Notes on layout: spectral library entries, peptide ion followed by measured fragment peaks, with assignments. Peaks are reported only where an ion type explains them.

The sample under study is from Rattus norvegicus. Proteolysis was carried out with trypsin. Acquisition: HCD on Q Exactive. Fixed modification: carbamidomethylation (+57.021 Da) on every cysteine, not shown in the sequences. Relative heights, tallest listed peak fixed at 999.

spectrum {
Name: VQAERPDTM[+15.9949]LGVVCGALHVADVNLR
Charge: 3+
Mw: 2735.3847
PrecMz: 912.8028
M/Z;abundance;Annotation
175.119;634;y1+
228.136;331;b2+
242.149;160;int. GAL
462.259;199;y8++
501.315;556;y4+
662.844;212;y12++
687.381;809;y6+
712.371;186;y13++
786.444;795;y7+
796.385;191;b7+
846.963;191;y16++
891.474;257;precursor-CH4SO+++
923.506;999;y8+
1036.583;272;y9+
1164.634;502;y11+
1214.591;309;b11+
1313.650;272;b12+
1324.681;501;y12+
1423.746;254;y13+
1813.905;237;b17+
}
Certainty: confident